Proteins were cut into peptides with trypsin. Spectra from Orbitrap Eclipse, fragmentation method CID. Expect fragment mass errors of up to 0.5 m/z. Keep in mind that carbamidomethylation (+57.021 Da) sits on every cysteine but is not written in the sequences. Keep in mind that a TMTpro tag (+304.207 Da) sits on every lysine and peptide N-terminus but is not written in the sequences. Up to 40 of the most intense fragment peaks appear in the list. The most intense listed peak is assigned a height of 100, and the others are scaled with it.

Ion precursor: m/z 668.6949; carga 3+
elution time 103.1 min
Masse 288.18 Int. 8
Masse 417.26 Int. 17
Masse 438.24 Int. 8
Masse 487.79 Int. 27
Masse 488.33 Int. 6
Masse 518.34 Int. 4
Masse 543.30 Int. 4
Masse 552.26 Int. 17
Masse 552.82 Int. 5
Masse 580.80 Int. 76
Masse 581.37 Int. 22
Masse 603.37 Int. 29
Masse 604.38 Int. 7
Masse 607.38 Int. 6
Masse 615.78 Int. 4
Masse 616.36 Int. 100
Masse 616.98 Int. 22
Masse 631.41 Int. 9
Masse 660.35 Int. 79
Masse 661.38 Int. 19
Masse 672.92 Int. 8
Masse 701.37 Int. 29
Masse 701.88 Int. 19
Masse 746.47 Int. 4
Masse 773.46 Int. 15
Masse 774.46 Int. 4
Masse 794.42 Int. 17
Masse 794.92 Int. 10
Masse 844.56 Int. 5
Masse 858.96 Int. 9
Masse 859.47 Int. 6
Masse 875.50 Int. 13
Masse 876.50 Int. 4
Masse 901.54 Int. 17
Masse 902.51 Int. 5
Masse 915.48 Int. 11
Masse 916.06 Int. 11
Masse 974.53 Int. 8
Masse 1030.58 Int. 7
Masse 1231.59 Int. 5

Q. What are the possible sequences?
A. GGVIDEVEGALGWELR
Match confidence: secure, 99%
Competing matches: -

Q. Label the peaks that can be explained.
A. b10^2 616.36; y5 660.35; b9^2 580.80; b12^2 701.37; y4 603.37; b7^2 487.79; y5 13C 661.38; y8 901.54; y3 417.26; b13^2 794.42; b8^2 552.26; y6 773.46; b6 875.50; b15^2 915.48; b14^2 858.96; b4 631.41; y2 288.18; b11^2 672.92; b7 974.53; b6^2 438.24; y9 1030.58; y4 13C 604.38; b10-H2O^2 607.38; b10 1231.59; y7 844.56; y8 13C 902.51; b5 746.47; y6 13C 774.46; b3 518.34; b8-H2O^2 543.30; b6 13C 876.50

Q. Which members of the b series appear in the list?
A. b3, b4, b5, b6, b7, b8, b9, b10, b11, b12, b13, b14 and b15.